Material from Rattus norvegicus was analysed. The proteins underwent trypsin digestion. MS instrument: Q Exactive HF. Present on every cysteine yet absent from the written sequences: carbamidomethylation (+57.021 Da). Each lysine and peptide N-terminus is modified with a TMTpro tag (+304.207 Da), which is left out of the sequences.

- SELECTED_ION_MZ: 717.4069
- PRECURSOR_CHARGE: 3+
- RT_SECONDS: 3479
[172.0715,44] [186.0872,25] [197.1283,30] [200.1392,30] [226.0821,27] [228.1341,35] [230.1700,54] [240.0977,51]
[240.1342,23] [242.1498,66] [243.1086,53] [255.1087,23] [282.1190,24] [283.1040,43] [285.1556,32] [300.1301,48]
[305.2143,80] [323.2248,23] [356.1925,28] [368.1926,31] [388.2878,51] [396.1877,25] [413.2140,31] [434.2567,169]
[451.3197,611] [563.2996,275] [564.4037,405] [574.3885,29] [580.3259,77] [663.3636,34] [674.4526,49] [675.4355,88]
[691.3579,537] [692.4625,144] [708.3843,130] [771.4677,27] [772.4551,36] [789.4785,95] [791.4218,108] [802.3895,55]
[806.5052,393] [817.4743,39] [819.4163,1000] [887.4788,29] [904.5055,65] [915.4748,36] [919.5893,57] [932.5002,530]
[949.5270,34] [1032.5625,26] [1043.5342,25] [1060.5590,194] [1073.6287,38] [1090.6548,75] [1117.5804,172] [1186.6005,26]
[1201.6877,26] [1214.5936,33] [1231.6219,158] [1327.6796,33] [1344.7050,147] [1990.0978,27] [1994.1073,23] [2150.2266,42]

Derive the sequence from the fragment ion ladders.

With a charge of 3+, the precursor at m/z 717.4069 amounts to 2149.199 Da as a neutral molecule.

y series (read from the C-terminus; start 19.018, water plus a proton):
y1 451.3197: +432.3019 = K(+304.21)
y2 564.4037: +113.0840 = L/I
y3 692.4625: +128.0588 = Q
y4 806.5052: +114.0427 = N
y5 919.5893: +113.0841 = L/I
y7 1090.6548: +171.0655 = a mass that would fit G + N
From the final y ion to the full peptide (MH+): 1059.55 = unidentified residues

b series, read from the N-terminus, starting from a proton (1.007):
b1 434.2567: +433.2494 = E with the terminal +304.21
b2 563.2996: +129.0429 = E
b3 691.3579: +128.0583 = Q
b4 819.4163: +128.0584 = Q
b5 932.5002: +113.0839 = L/I
b6 1060.5590: +128.0588 = Q
b7 1117.5804: +57.0214 = G
b8 1231.6219: +114.0415 = N
b9 1344.7050: +113.0831 = L/I

Matched peptide: EEQQLQGNINQLK. Calculated mass: 2149.199 Da. The steps do not tell L from I, so the letters chosen there are not shown by the ladders.

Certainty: 99%
Peak identities:
  451.3197 y1
  564.4037 y2
  692.4625 y3
  806.5052 y4
  919.5893 y5
  1090.6548 y7
  434.2567 b1
  563.2996 b2
  691.3579 b3
  819.4163 b4
  932.5002 b5
  1060.5590 b6
  1117.5804 b7
  1231.6219 b8
  1344.7050 b9
  674.4526 y3-H2O
  675.4355 y3-NH3
  789.4785 y4-NH3
  1073.6287 y7-NH3
  1201.6877 y8-NH3
  802.3895 b4-NH3
  915.4748 b5-NH3
  1043.5342 b6-NH3
  1214.5936 b8-NH3
  1327.6796 b9-NH3
  663.3636 a3
  791.4218 a4
  904.5055 a5
  1032.5625 a6
  172.0715 int. GN
  186.0872 int. QG
  200.1392 int. NI-CO
  228.1341 int. NI
  242.1498 int. QL
  243.1086 int. NQ
  285.1556 int. GNI
  300.1301 int. QGN
  356.1925 int. INQ
  413.2140 int. LQGN
  305.2143 tag ion